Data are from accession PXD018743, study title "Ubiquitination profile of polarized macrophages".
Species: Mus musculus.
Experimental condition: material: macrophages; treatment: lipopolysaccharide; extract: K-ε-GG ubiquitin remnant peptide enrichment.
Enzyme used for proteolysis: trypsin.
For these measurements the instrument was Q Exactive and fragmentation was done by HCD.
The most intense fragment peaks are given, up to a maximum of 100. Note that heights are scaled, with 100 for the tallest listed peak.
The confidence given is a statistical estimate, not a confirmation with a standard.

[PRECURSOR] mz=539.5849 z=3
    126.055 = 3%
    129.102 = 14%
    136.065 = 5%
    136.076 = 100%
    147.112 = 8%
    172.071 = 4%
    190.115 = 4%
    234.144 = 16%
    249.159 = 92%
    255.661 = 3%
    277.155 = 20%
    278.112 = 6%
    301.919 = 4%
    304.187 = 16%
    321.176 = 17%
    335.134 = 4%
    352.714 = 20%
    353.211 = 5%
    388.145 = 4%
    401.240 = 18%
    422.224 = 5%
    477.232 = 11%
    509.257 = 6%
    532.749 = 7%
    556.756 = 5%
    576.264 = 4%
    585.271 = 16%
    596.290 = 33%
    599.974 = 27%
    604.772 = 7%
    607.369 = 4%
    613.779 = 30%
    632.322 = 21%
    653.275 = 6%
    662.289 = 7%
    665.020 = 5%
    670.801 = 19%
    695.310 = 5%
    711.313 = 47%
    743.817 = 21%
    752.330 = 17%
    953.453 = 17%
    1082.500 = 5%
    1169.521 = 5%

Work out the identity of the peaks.
y1-H2O 129.102, imm(Y) 136.076, y1 147.112, internal-NG 172.071, y2 234.144, a2 249.159, b2 277.155, internal-YN 278.112, y3 321.176, internal-YNG 335.134, internal-NGSE 388.145, y4 422.224, y8²⁺ 477.232, y5 509.257, y9-H2O²⁺ 532.749, y10-H2O²⁺ 576.264, y10²⁺ 585.271, y6 596.290, y11-H2O²⁺ 604.772, y11²⁺ 613.779, y12-NH3²⁺ 662.289, y12²⁺ 670.801, y7 711.313, y13-NH3²⁺ 743.817, y13²⁺ 752.330, y8 953.453, y9 1082.500, y10 1169.521

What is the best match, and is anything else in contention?
LYNGSEK[GG]DSSTSSK, probability 99%